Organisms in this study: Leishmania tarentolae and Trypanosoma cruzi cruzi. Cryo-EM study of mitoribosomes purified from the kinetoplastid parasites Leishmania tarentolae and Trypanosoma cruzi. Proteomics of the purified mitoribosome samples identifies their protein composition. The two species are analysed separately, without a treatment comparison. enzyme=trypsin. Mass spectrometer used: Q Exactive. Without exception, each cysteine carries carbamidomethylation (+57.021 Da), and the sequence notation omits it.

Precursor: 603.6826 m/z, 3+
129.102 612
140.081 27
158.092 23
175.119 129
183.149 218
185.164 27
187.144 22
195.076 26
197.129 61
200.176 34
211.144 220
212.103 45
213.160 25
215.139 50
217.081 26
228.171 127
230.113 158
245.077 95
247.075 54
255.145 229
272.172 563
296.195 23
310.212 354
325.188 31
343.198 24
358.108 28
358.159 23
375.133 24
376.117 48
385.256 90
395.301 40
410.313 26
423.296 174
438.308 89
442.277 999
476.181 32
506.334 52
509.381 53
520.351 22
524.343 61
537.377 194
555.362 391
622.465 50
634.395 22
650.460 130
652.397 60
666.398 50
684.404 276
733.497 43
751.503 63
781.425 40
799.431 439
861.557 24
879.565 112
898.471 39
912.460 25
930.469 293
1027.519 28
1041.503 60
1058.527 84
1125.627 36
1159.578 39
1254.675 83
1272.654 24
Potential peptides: {"KVPIVLTQMDELGIPR": "high"}
Elemental formula: C81H141N21O23S | Mass error: +1.6 ppm | Matched intensity: 85% | Bond coverage: 13 of 15 | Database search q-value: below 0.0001 | Measured neutral mass: 1808.026 Da | Stretches of unproven order: K1-V2, P3-I4
Matched peaks:
158.092	y1-NH3
175.119	y1
185.164	int IV-CO
187.144	int LT-CO
197.129	int VP
200.176	a2
211.144	b2-NH3
212.103	int TQ-H2O
213.160	int IV
215.139	int LT
217.081	int DE-CO
228.171	b2
230.113	int TQ
245.077	int DE
247.075	int MD
255.145	y2-NH3
272.172	y2
310.212	int VPI
325.188	int LTQ-H2O
343.198	int LTQ
358.108	int MDE-H2O
358.159	int DEL
375.133	int QMD
376.117	int MDE
385.256	y3
410.313	a4
423.296	int PIVL
438.308	b4
442.277	y4
476.181	int TQMD
509.381	a5
520.351	b5-NH3
524.343	int PIVLT
537.377	b5
555.362	y5
622.465	a6
650.460	b6
666.398	y6-H2O
684.404	y6
733.497	b7-H2O
751.503	b7
781.425	y7-H2O
799.431	y7
861.557	b8-H2O
879.565	b8
912.460	y8-H2O
930.469	y8
1041.503	y9-NH3
1058.527	y9
1125.627	b10
1159.578	y10
1254.675	b11
1272.654	y11